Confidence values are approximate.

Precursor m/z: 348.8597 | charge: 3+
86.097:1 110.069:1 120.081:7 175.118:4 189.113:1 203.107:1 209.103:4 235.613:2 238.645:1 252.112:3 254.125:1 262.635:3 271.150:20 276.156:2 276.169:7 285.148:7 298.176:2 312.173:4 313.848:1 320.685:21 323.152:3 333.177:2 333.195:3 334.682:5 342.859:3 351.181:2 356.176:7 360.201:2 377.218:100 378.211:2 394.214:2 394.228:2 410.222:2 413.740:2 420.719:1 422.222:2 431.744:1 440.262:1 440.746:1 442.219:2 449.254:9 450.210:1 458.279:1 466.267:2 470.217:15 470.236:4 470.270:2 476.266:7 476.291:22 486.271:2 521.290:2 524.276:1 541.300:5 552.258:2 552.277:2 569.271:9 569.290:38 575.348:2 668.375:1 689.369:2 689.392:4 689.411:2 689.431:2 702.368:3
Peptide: LNHRFTTR (long shot, 35%)
Peak annotations:
175.118,y1+
276.169,y2+
377.218,y3+
189.113,y3++
524.276,y4+
521.290,b4+
668.375,b5+
334.682,b5++
342.859,precursor-H2O+++
86.097,immonium L/I
110.069,immonium H
120.081,immonium F

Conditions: The sample was obtained from Homo sapiens. The digesting enzyme was trypsin. Analysis was carried out on TripleTOF 5600.